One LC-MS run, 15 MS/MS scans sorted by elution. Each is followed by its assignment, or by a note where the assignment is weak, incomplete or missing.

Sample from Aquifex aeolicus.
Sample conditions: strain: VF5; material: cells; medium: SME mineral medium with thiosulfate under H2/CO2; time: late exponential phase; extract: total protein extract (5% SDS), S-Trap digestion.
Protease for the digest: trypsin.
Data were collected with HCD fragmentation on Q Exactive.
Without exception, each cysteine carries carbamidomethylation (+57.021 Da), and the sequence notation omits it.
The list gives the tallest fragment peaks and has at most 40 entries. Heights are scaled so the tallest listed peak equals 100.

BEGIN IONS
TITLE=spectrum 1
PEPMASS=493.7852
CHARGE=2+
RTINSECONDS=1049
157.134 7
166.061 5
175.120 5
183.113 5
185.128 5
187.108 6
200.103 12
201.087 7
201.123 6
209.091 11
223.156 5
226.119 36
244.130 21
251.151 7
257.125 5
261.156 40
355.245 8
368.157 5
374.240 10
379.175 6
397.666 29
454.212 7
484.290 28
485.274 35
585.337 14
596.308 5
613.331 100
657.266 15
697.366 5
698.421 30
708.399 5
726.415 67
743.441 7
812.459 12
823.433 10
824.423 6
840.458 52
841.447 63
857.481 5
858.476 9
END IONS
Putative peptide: RVVEELNK
Match probability: 99%
Mods: none
Explained peaks: 244.130 y2-NH3 | 261.156 y2 | 355.245 b3 | 374.240 y3 | 484.290 b4 | 485.274 parent-NH3 2+ | 585.337 a5 | 596.308 b5-NH3 | 613.331 b5 | 698.421 a6 | 708.399 b6-H2O | 726.415 b6 | 812.459 y7-H2O | 823.433 b7-NH3 | 840.458 b7

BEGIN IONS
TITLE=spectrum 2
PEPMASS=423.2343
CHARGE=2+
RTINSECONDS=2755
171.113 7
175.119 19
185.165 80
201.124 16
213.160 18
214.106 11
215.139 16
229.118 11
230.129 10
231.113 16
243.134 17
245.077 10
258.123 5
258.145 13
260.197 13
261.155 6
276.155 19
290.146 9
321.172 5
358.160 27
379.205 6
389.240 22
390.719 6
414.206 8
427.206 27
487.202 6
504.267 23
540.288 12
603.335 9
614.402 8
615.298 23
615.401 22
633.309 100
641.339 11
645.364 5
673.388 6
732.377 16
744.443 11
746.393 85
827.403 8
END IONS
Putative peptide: VLEDLEK
Match probability: 90%
Mods: none
Explained peaks: 185.165 a2 | 201.124 internal DL-CO | 213.160 b2 | 215.139 internal LE-CO | 229.118 internal DL | 243.134 internal LE | 245.077 internal ED | 258.145 y2-H2O | 276.155 y2 | 358.160 internal LED | 389.240 y3 | 487.202 internal EDLE | 504.267 y4 | 615.298 y5-H2O | 633.309 y5 | 746.393 y6

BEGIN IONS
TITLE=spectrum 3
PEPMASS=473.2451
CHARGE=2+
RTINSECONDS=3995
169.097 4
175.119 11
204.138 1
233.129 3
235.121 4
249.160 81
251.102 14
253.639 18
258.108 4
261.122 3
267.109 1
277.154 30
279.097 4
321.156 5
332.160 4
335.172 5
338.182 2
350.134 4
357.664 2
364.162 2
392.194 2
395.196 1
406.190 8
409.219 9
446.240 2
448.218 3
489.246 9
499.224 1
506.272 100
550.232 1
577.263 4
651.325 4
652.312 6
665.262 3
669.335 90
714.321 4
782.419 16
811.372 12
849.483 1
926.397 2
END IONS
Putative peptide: YLYPAYR
Match probability: 99%
Mods: none
Explained peaks: 169.097 internal PA | 175.119 y1 | 233.129 internal YP-CO | 249.160 a2 | 253.639 y4 2+ | 261.122 internal YP | 277.154 b2 | 321.156 y2-NH3 | 332.160 internal YPA | 335.172 y5 2+ | 338.182 y2 | 392.194 y3-NH3 | 409.219 y3 | 489.246 y4-NH3 | 506.272 y4 | 652.312 y5-NH3 | 669.335 y5 | 782.419 y6
Likely co-fragmented peptide: AADYADPHEWDK [z=3] - 258.108 b3 | 448.218 y3 | 577.263 y4 | 714.321 y5 | 811.372 y6 | 926.397 y7

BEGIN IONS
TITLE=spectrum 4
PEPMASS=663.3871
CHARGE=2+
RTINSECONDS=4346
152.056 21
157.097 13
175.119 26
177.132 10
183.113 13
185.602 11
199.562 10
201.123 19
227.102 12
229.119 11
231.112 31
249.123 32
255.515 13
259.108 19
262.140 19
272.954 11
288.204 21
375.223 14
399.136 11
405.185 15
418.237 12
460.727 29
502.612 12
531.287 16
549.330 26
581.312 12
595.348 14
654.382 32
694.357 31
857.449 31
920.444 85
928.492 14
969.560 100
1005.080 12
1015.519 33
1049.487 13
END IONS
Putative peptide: EVKPGEVLVIDK
Match probability: 90%
Mods: none
Explained peaks: 201.123 a2 | 229.119 b2 | 262.140 y2 | 375.223 y3 | 418.237 b8-NH3 2+ | 549.330 y10 2+ | 595.348 internal PGEVLV | 654.382 parent-H2O 2+ | 969.560 y9

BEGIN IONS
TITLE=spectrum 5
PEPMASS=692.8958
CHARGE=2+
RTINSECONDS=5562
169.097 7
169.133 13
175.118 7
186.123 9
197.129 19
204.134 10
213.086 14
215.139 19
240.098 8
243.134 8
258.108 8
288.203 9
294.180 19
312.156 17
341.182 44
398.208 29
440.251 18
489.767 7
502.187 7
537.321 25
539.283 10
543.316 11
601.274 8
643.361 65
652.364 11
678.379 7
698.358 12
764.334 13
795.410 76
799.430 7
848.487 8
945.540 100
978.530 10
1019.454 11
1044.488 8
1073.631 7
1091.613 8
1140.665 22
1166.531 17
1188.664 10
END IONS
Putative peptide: VPDKPGIAAEIFK
Match probability: 99%
Mods: none
Explained peaks: 169.133 a2 | 197.129 b2 | 213.086 internal PD | 215.139 internal EI-CO | 243.134 internal EI | 294.180 y2 | 312.156 b3 | 341.182 internal PDK | 440.251 b4 | 489.767 b10 2+ | 537.321 y10 2+ | 539.283 internal PGIAAE | 643.361 y12 2+ | 678.379 y6 | 848.487 y8 | 945.540 y9 | 978.530 b10 | 1073.631 y10 | 1091.613 b11 | 1188.664 y11

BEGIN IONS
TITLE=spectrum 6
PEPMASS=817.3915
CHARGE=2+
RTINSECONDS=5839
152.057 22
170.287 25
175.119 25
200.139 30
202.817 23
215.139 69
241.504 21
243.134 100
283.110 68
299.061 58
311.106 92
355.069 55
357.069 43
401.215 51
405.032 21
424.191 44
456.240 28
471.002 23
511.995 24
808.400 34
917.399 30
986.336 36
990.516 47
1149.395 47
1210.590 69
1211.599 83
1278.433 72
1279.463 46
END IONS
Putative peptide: M[Oxidation]YIGYTANSLEEVK
Match probability: 60%
Explained peaks: 283.110 a2 | 311.106 b2 | 424.191 b3 | 808.400 parent-H2O 2+ | 990.516 y9 | 1210.590 y11 | 1211.599 y11 iso1

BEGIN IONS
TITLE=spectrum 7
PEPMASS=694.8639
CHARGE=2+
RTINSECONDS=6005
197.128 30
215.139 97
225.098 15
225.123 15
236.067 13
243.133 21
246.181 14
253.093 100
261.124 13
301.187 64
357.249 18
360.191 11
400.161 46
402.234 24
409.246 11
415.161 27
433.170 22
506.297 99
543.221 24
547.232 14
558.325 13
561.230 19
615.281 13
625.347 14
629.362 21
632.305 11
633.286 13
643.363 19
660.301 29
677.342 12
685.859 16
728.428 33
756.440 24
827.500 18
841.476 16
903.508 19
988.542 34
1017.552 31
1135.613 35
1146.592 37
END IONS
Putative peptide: EIENFLHPYVK
Match probability: 99%
Mods: none
Explained peaks: 215.139 a2 | 225.123 b2-H2O | 243.133 b2 | 246.181 y2 | 360.191 internal PYV | 409.246 y3 | 506.297 y4 | 615.281 b5-H2O | 633.286 b5 | 685.859 parent-H2O 2+ | 756.440 y6 | 903.508 y7 | 1017.552 y8 | 1146.592 y9

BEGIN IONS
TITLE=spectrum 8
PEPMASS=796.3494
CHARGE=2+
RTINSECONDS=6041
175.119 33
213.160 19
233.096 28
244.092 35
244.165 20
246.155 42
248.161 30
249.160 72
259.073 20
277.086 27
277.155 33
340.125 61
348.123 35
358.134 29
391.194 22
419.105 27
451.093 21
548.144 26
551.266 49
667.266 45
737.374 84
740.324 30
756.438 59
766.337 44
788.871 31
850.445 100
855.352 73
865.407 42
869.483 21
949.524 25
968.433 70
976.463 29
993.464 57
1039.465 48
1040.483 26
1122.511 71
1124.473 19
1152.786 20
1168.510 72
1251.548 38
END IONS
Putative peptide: YLM[Oxidation]EALDAYDSER
Match probability: 99%
Mods: oxidation on M3
Explained peaks: 175.119 y1 | 249.160 a2 | 277.155 b2 | 348.123 internal M[Oxidation]EA | 391.194 y3 | 740.324 y6 | 855.352 y7 | 968.433 y8 | 1039.465 y9 | 1168.510 y10 | 1251.548 y11-CH4SO

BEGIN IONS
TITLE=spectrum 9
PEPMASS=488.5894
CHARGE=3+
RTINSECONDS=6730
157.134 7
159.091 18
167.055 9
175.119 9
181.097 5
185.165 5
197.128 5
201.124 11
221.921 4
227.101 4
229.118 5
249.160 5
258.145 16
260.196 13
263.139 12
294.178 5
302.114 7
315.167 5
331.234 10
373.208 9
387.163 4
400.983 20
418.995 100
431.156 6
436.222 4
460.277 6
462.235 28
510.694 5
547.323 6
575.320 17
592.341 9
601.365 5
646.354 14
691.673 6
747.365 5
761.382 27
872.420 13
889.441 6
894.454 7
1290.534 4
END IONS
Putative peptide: KEGFIQDWEALK
Match probability: 99%
Mods: none
Explained peaks: 159.091 imm W | 258.145 b2 | 260.196 y2 | 315.167 b3 | 331.234 y3 | 387.163 internal WEA | 431.156 internal DWE | 436.222 y7-H2O 2+ | 460.277 y4 | 462.235 b4 | 547.323 a5 | 575.320 b5 | 646.354 y5 | 761.382 y6 | 872.420 y7-NH3 | 889.441 y7

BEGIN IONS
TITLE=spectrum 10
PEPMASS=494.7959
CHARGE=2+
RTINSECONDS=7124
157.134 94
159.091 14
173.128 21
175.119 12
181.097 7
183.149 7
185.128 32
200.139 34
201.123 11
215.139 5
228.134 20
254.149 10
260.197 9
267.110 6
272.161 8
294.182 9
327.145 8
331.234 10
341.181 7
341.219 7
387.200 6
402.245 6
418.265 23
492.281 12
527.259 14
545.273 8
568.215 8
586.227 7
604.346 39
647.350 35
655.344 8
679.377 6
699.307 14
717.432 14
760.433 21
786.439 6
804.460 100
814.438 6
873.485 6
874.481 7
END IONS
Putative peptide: ALSLWSAIK
Match probability: 99%
Mods: none
Explained peaks: 157.134 a2 | 159.091 imm W | 185.128 b2 | 201.123 y4-NH3 2+ | 254.149 b3-H2O | 260.197 y2 | 272.161 b3 | 331.234 y3 | 387.200 internal SLW | 418.265 y4 | 604.346 y5 | 717.432 y6 | 804.460 y7
Likely co-fragmented peptide: EHGFDLMYPTFK [z=3] - 267.110 b2 | 294.182 y2 | 492.281 y4 | 586.227 b5 | 655.344 y5 | 699.307 b6

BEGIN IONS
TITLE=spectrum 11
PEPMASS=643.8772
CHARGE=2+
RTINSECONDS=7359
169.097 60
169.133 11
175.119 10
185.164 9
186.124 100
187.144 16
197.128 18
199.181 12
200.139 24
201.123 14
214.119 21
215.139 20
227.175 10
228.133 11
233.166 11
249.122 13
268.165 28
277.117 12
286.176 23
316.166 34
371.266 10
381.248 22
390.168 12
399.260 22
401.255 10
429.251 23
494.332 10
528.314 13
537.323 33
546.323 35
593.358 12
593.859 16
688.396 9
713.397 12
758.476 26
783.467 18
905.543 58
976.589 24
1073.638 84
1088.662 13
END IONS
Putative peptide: NVPAFIVGQITK
Match probability: 90%
Mods: none
Explained peaks: 169.097 internal PA | 169.133 internal VP-CO | 186.124 a2 | 187.144 internal IT-CO | 197.128 internal VP | 214.119 b2 | 215.139 internal IT | 268.165 internal VPA | 316.166 internal PAF | 429.251 internal PAFI | 528.314 y5-H2O | 537.323 y10 2+ | 546.323 y5 | 758.476 y7 | 905.543 y8 | 976.589 y9 | 1073.638 y10

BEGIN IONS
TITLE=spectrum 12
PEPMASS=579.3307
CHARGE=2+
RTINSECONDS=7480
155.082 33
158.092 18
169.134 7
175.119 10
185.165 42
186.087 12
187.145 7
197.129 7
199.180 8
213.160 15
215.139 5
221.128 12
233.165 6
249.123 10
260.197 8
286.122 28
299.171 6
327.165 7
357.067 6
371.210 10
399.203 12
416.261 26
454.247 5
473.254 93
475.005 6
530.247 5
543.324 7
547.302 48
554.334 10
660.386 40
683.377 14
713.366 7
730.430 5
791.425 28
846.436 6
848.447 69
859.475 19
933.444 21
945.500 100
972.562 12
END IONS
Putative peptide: IVPGMLMGALR
Match probability: 99%
Mods: none
Explained peaks: 155.082 internal PG | 158.092 y1-NH3 | 169.134 internal VP-CO | 175.119 y1 | 185.165 a2 | 197.129 internal VP | 213.160 b2 | 286.122 internal PGM | 399.203 internal PGML | 416.261 y4 | 473.254 y9 2+ | 530.247 internal PGMLM | 547.302 y5 | 660.386 y6 | 791.425 y7 | 848.447 y8 | 945.500 y9

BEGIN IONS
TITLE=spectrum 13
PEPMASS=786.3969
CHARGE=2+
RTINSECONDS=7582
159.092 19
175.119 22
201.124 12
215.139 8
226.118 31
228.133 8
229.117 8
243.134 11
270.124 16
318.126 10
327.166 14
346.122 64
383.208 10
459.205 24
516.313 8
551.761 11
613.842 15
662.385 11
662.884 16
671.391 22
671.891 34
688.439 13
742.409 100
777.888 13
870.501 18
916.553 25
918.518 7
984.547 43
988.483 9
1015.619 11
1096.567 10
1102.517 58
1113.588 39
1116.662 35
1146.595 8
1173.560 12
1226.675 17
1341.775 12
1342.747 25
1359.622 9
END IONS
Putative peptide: EVQNLQELAEGWR
Match probability: 75%
Also possible: EVQLNQELAEGWR (15%)
Explained peaks (top candidate): 159.092 imm W | 175.119 y1 | 201.124 a2 | 229.117 b2 | 777.888 parent-NH3 2+ | 988.483 y8

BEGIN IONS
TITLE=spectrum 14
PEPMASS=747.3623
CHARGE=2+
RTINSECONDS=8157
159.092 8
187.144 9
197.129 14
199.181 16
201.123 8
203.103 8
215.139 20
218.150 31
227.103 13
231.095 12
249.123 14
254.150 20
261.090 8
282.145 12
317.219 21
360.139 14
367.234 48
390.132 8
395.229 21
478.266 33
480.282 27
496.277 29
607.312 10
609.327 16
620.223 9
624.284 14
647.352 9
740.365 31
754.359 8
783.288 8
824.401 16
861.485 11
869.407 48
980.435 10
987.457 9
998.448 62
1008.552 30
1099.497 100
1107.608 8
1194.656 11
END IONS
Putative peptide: [Gln->pyro-Glu]-QGIITEEMEYVAK
Match probability: 99%
Mods: cyclisation to pyroglutamate on the N-terminus
Explained peaks: 187.144 internal IT-CO | 197.129 internal IT-H2O | 201.123 y2-NH3 | 215.139 internal IT | 218.150 y2 | 254.150 a3 | 261.090 internal EM | 282.145 b3 | 317.219 y3 | 360.139 internal TEE | 367.234 a4 | 390.132 internal EEM | 395.229 b4 | 478.266 b5-H2O | 480.282 y4 | 496.277 b5 | 607.312 b6-H2O | 609.327 y5 | 740.365 y6 | 754.359 b7 | 869.407 y7 | 980.435 y8-H2O | 998.448 y8 | 1099.497 y9

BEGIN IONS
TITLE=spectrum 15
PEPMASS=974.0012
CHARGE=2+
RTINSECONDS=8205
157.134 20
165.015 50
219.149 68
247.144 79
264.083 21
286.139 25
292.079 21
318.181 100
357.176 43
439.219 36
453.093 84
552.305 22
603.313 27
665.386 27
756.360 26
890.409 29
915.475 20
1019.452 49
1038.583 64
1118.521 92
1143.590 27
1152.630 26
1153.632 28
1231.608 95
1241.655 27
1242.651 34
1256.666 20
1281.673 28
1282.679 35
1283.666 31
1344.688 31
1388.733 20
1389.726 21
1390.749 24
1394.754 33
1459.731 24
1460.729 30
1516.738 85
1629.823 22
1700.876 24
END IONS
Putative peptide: GYEVELIDITPDDVAGIK
Match probability: 60%
Explained peaks: 915.475 y9 | 1143.590 y11 | 1256.666 y12